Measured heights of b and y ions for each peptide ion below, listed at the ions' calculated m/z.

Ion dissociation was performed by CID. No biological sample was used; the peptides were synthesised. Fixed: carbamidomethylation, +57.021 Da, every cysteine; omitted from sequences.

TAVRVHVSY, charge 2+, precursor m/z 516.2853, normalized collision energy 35
173.092 (0.030) b2
182.081 (0.090) y1
269.113 (0.290) y2
332.698 (0.340) b6^2
368.182 (0.190) y3
382.232 (0.590) b7^2
425.748 (1.000) b8^2
428.262 (0.070) b4
430.243 (0.080) y7^2
465.761 (0.030) y8^2
505.241 (0.060) y4
527.330 (0.070) b5
604.309 (0.030) y5
664.389 (0.550) b6
760.410 (0.040) y6
763.457 (0.450) b7
850.489 (0.020) b8
859.478 (0.070) y7

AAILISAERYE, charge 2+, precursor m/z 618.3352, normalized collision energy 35
256.166 (0.133) b3
311.124 (0.173) y2
334.156 (0.040) y5^2
369.250 (0.360) b4
434.214 (0.040) y7^2
463.277 (0.107) b9^2
467.225 (0.187) y3
482.334 (0.480) b5
490.756 (0.093) y8^2
544.809 (1.000) b10^2
547.298 (0.253) y9^2
569.366 (0.560) b6
582.817 (0.133) y10^2
596.267 (0.547) y4
640.403 (0.147) b7
667.305 (0.800) y5
754.337 (0.973) y6
769.445 (0.187) b8
867.421 (0.347) y7
925.547 (0.253) b9
980.505 (0.147) y8
1088.610 (0.307) b10

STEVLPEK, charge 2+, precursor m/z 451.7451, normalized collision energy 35
147.113 (0.030) y1
189.087 (0.280) b2
243.650 (0.010) y4^2
276.155 (0.020) y2
318.130 (0.110) b3
357.705 (0.190) y6^2
373.208 (0.430) y3
408.229 (0.100) y7^2
417.198 (0.590) b4
486.292 (0.350) y4
530.282 (0.190) b5
585.361 (0.420) y5
627.335 (0.020) b6
714.403 (1.000) y6
756.377 (0.050) b7

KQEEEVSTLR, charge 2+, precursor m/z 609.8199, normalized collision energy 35
175.119 (0.010) y1
257.161 (0.090) b2
288.203 (0.050) y2
352.701 (0.030) y6^2
386.203 (0.070) b3
389.251 (0.100) y3
476.283 (0.500) y4
515.246 (0.040) b4
545.772 (0.170) y9^2
575.351 (0.340) y5
644.289 (0.060) b5
704.394 (0.340) y6
743.357 (0.080) b6
830.389 (0.040) b7
833.436 (0.520) y7
931.437 (0.020) b8
962.479 (1.000) y8
1044.521 (0.080) b9
1090.537 (0.750) y9

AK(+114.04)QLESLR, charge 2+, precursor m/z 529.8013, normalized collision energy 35
175.119 (0.060) y1
288.203 (0.060) y2
309.184 (0.010) y5^2
314.182 (0.230) b2
375.235 (0.420) y3
442.241 (0.200) b3
494.283 (0.160) y7^2
504.278 (0.330) y4
555.325 (0.110) b4
617.362 (0.440) y5
684.367 (0.160) b5
745.420 (1.000) y6
771.400 (0.030) b6
884.484 (0.070) b7

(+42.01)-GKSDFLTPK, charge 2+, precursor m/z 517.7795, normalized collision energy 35
147.113 (0.030) y1
215.600 (0.030) b4^2
228.134 (0.160) b2
229.652 (0.010) y4^2
244.166 (1.000) y2
289.134 (0.020) b5^2
303.186 (0.020) y5^2
315.166 (0.150) b3
345.213 (0.500) y3
360.700 (0.060) y6^2
396.200 (0.050) b7^2
404.216 (0.110) y7^2
430.193 (0.460) b4
444.727 (0.140) b8^2
458.297 (0.170) y4
468.263 (0.230) y8^2
577.262 (0.130) b5
605.366 (0.610) y5
690.346 (0.280) b6
720.393 (0.710) y6
791.393 (0.440) b7
807.425 (0.730) y7
888.446 (0.180) b8

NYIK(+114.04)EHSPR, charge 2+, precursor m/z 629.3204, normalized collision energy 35
248.635 (0.020) y4^2
272.172 (0.400) y2
278.114 (0.190) b2
359.204 (0.590) y3
391.198 (0.310) b3
434.225 (0.260) y6^2
450.222 (0.020) b6^2
490.767 (1.000) y7^2
493.738 (0.020) b7^2
496.263 (0.740) y4
542.265 (0.020) b8^2
572.299 (0.980) y8^2
625.305 (0.060) y5
762.378 (0.120) b5
867.443 (0.910) y6
899.437 (0.420) b6
980.527 (0.390) y7
986.469 (0.310) b7
1083.522 (0.030) b8
1143.591 (0.030) y8